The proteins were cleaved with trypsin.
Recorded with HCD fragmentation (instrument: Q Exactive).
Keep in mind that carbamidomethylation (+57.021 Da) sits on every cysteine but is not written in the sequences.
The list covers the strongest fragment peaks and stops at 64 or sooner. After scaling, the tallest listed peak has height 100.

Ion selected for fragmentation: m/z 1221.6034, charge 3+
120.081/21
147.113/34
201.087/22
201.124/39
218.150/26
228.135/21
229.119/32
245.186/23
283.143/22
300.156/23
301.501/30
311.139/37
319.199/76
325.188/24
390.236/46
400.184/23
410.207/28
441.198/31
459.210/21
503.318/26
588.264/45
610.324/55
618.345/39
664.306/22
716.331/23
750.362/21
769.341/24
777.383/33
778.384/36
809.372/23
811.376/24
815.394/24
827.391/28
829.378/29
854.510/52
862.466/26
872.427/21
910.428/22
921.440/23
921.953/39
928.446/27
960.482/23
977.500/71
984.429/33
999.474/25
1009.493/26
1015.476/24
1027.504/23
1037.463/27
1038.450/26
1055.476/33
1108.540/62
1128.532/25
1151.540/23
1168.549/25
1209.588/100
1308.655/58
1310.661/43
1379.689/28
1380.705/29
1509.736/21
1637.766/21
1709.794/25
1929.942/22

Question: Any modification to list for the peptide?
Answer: No reportable modification.

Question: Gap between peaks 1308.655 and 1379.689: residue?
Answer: Spacing 71.034 -> alanine (A), residue mass 71.037.

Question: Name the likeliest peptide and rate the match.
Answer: YFVSSGSVTVNADSTVQVLAEEAVTMDMLDLATAK - 99%

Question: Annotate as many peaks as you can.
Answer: {"147.11": "y1+", "218.15": "y2+", "319.20": "y3+", "390.24": "y4+", "503.32": "y5+", "618.35": "y6+", "862.47": "y8+", "977.50": "y9+", "1108.54": "y10+", "1209.59": "y11+", "1308.66": "y12+", "1379.69": "y13+", "1637.77": "y15+", "311.14": "b2+", "410.21": "b3+", "827.39": "b8+", "928.45": "b9+", "1027.50": "b10+", "201.12": "y2-NH3+", "960.48": "y9-NH3+", "809.37": "b8-H2O+", "910.43": "b9-H2O+", "1009.49": "b10-H2O+", "283.14": "a2+", "201.09": "internal AE", "228.14": "internal VQ", "229.12": "internal LD", "300.16": "internal EAV", "400.18": "internal VNAD", "120.08": "F immonium"}